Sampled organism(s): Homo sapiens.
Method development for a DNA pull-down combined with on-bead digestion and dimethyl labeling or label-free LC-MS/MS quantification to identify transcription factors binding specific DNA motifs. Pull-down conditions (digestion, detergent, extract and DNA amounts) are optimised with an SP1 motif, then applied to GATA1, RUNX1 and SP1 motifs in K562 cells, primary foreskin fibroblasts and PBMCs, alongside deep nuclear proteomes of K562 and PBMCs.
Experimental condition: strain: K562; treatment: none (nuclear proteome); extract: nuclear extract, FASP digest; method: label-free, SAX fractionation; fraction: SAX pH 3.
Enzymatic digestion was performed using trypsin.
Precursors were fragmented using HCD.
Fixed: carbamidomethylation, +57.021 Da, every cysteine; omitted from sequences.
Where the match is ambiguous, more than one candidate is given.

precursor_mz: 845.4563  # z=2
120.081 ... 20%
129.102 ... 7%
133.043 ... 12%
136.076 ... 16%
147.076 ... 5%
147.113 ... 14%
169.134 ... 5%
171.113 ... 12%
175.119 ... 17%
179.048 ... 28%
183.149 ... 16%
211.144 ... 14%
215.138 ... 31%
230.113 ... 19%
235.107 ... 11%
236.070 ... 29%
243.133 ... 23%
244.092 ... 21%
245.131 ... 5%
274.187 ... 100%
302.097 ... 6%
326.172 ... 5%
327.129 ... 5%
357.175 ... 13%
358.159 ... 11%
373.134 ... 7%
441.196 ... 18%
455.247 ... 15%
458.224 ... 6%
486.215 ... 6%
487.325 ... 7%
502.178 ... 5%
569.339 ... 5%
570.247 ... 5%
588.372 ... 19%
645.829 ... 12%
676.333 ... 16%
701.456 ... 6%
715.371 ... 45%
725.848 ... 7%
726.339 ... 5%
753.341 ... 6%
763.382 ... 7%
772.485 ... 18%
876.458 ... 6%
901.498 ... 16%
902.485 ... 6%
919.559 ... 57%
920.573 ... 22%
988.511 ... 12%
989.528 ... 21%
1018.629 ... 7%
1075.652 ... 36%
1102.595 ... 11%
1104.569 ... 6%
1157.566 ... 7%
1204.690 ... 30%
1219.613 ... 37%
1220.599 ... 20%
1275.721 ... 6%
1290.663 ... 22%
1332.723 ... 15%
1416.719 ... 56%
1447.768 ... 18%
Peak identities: 147.113 y1 +K, 487.325 y4 +QLV, 588.372 y5 +T, 701.456 y6 +I, 772.485 y7 +A, 919.559 y8 +F, 1018.629 y9 +V, 1075.652 y10 +G, 1204.690 y11 +E, 1275.721 y12 +A, 1447.768 y14 +DG, 243.133 b2 +LE, 358.159 b3 +D, 486.215 b5 +GA, 129.102 y1-H2O, 753.341 b8-H2O, 215.138 a2, 458.224 a5, 244.092 internal-DGA, 302.097 internal-EDG, 357.175 internal-AEGV, 373.134 internal-EDGA, 120.081 immonium F
Interpretation: LEDGAEGVFAITQLVK (near certain)
Modified residues: none; Precursor mass error: -0.3 ppm; From protein: PR domain zinc finger protein 15 (PRDM15, P57071); Taxon: Homo sapiens; Measured neutral mass: 1688.898 Da